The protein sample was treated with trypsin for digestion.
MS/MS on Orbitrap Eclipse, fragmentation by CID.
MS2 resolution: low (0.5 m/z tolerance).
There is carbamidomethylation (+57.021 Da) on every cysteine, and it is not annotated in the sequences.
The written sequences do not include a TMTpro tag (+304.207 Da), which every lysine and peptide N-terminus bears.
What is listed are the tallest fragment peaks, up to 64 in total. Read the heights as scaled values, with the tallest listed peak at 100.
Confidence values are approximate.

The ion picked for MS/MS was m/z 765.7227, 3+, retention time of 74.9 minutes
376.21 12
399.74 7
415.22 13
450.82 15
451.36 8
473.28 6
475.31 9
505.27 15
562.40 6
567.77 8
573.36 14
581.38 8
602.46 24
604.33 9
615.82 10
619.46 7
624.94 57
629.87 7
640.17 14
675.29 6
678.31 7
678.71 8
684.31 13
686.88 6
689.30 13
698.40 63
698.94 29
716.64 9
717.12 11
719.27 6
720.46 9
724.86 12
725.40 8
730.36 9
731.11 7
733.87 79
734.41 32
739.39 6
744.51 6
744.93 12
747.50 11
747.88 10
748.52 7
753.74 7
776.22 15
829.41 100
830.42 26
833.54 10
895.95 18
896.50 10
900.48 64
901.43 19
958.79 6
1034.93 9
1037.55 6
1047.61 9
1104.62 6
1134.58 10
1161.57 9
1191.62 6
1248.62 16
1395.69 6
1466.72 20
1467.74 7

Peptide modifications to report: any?
No, nothing to report.

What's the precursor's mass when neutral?
The m/z less the proton mass (1.00728), all multiplied by 3, is 2294.146 Da.

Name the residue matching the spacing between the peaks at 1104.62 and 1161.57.
The residue matching the gap of 56.95 is glycine (G), residue mass 57.02.

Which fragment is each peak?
[(376.21, "y3 +SNR"), (505.27, "y4 +E"), (829.41, "y7 +PNL"), (415.22, "y7++"), (900.48, "y8 +A"), (450.82, "y8++"), (1047.61, "y9 +F"), (1104.62, "y10 +G"), (1161.57, "y11 +G"), (581.38, "y11++"), (475.31, "b2 +GL"), (562.40, "b3 +S"), (720.46, "b5 +TG"), (833.54, "b6 +L"), (1134.58, "b9 +GDE"), (567.77, "b9++"), (1191.62, "b10 +G"), (1248.62, "b11 +G"), (624.94, "b11++"), (1395.69, "b12 +F"), (698.40, "b12++"), (1466.72, "b13 +A"), (733.87, "b13++"), (895.95, "b16++ +PNL"), (615.82, "b11-H2O++"), (689.30, "b12-H2O++"), (724.86, "b13-H2O++"), (830.42, "y7 isotope"), (901.43, "y8 isotope"), (1467.74, "b13 isotope")]

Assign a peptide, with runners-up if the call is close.
GLSTGLGDEGGFAPNLESNR, very high

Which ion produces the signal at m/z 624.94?
The peak at m/z 624.94 comes from b11++, that is, the first 11 residues (GLSTGLGDEGG), charge 2+.

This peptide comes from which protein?
Enolase (eno, A0A291Q9C5), residues 197 to 216.

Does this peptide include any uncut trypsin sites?
Missed cleavages: none.

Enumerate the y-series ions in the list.
y3, y4, y7, y8, y9, y10 and y11.